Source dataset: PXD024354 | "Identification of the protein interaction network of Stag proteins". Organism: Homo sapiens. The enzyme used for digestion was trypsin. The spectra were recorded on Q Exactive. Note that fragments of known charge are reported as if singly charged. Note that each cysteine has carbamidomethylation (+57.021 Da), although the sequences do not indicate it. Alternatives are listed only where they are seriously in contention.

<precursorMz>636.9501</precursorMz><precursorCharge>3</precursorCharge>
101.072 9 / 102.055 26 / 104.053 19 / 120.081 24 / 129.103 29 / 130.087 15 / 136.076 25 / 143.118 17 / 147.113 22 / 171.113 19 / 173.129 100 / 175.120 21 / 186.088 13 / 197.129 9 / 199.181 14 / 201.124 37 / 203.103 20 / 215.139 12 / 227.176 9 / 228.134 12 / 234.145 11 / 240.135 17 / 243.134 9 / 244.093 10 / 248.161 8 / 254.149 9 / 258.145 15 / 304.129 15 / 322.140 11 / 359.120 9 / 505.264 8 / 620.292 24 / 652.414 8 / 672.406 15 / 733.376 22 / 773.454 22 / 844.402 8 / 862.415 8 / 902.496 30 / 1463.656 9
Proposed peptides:
* TVNEDVEEMEIDEQTK	probable
Molecular formula: C77H125N19O35S; Theoretical neutral mass: 1907.8306 Da; Mass error: -1.1 ppm; Bond coverage: 7 of 15; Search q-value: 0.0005; Organism: Homo sapiens; Order not shown by the fragments: T1-V2, N3-M9, E13-Q14
Marked peaks:
* 147.113 = y(1)
* 248.161 = y(2)
* 505.264 = y(4)
* 620.292 = y(5)
* 733.376 = y(6)
* 862.415 = y(7)
* 201.124 = b(2)
* 129.103 = y(1)-H2O
* 130.087 = y(1)-NH3
* 844.402 = y(7)-H2O
* 173.129 = a(2)
* 359.120 = internal-NED
* 101.072 = imm. Q
* 102.055 = imm. E
* 104.053 = imm. M